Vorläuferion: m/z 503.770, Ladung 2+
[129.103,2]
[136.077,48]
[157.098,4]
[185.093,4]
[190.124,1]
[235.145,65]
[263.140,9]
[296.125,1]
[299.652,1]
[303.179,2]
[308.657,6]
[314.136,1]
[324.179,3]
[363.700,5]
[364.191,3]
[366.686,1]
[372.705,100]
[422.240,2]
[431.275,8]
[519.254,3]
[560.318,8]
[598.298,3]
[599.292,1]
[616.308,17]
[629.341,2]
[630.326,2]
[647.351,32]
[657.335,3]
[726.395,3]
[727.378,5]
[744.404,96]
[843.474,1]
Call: YVPSEQRK - firm, 99%
Calculated mass: 1005.5243 Da
Explained intensity: 92%
Bond coverage: 5 of 7
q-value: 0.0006
From protein: Large ribosomal subunit protein eL6 (LOC113503104, A0A7E5WJ27)
Position in protein: 221-228
Observed mass: 1005.525 Da
What each peak is: 129.103 y1-H2O+ | 136.077 imm. Y | 157.098 int(PS-CO) | 185.093 int(PS) | 235.145 a2+ | 263.140 b2+ | 296.125 int(PSE-H2O) | 314.136 int(PSE) | 324.179 y5++ | 363.700 y6-H2O++ | 364.191 y6-NH3++ | 372.705 y6++ | 422.240 y7++ | 431.275 y3+ | 560.318 y4+ | 598.298 int(PSEQR) | 629.341 y5-H2O+ | 630.326 y5-NH3+ | 647.351 y5+ | 726.395 y6-H2O+ | 727.378 y6-NH3+ | 744.404 y6+ | 843.474 y7+

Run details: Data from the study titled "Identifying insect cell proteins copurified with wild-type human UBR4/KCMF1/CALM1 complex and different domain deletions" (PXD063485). Biological source: Trichoplusia ni. Sample details: strain: High Five cells; material: purified recombinant human UBR4/KCMF1/CALM1 complex with copurified insect proteins; extract: HisTrap affinity and size-exclusion purification. Digestion enzyme: trypsin. Fragmentation: HCD; instrument: Orbitrap Exploris 480.